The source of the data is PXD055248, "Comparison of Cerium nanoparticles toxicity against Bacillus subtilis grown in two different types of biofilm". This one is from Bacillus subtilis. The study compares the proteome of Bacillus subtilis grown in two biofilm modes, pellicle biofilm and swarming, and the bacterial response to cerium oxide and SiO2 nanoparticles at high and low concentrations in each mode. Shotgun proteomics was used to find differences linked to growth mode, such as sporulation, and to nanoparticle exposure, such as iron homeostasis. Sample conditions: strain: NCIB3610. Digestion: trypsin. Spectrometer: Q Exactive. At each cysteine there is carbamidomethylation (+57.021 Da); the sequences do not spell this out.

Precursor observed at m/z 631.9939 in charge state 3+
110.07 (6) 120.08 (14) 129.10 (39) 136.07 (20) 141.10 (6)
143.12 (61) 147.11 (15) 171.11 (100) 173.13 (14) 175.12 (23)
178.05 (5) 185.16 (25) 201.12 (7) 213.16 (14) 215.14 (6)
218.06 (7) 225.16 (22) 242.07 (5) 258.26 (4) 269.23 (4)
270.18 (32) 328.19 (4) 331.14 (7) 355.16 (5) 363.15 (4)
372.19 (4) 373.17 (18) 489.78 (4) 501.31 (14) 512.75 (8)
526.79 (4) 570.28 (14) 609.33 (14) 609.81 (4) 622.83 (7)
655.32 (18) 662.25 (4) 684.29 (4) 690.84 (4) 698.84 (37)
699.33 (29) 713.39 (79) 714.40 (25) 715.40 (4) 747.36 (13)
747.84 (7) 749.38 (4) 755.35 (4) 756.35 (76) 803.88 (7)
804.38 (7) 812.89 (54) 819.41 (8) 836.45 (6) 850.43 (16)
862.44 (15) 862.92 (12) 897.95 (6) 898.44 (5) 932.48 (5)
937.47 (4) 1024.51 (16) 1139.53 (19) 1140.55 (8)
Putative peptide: VAVIDSGIDSSHPDLNVR, probability 99%
Modifications: none; Formula: C80H132N24O29; Mass error: +0.4 ppm; Intensity explained: 67%; Bond coverage: 13 of 17; Species: Bacillus subtilis; Neutral mass: 1892.960 Da; Order not shown by the fragments: G7-I8, P13-D14, L15-V17
Identified fragments:
110.07 (6)[imm. H] 120.08 (14)[n/a] 129.10 (39)[n/a] 136.07 (20)[n/a] 141.10 (6)[n/a]
143.12 (61)[a2+] 147.11 (15)[n/a] 171.11 (100)[b2+] 173.13 (14)[n/a] 175.12 (23)[y1+]
178.05 (5)[n/a] 185.16 (25)[int(VI-CO)] 201.12 (7)[n/a] 213.16 (14)[int(VI)] 215.14 (6)[n/a]
218.06 (7)[n/a] 225.16 (22)[n/a] 242.07 (5)[n/a] 258.26 (4)[n/a] 269.23 (4)[n/a]
270.18 (32)[b3+] 328.19 (4)[int(VID)] 331.14 (7)[n/a] 355.16 (5)[n/a] 363.15 (4)[n/a]
372.19 (4)[n/a] 373.17 (18)[int(IDSG)] 489.78 (4)[n/a] 501.31 (14)[y4+] 512.75 (8)[y9++]
526.79 (4)[n/a] 570.28 (14)[y10++] 609.33 (14)[n/a] 609.81 (4)[n/a] 622.83 (7)[n/a]
655.32 (18)[y12++] 662.25 (4)[n/a] 684.29 (4)[n/a] 690.84 (4)[n/a] 698.84 (37)[y13++]
699.33 (29)[n/a] 713.39 (79)[y6+] 714.40 (25)[n/a] 715.40 (4)[n/a] 747.36 (13)[y14-H2O++]
747.84 (7)[y14-NH3++] 749.38 (4)[n/a] 755.35 (4)[n/a] 756.35 (76)[y14++] 803.88 (7)[y15-H2O++]
804.38 (7)[y15-NH3++] 812.89 (54)[y15++] 819.41 (8)[n/a] 836.45 (6)[n/a] 850.43 (16)[y7+]
862.44 (15)[y16++] 862.92 (12)[n/a] 897.95 (6)[y17++] 898.44 (5)[n/a] 932.48 (5)[n/a]
937.47 (4)[y8+] 1024.51 (16)[y9+] 1139.53 (19)[y10+] 1140.55 (8)[n/a]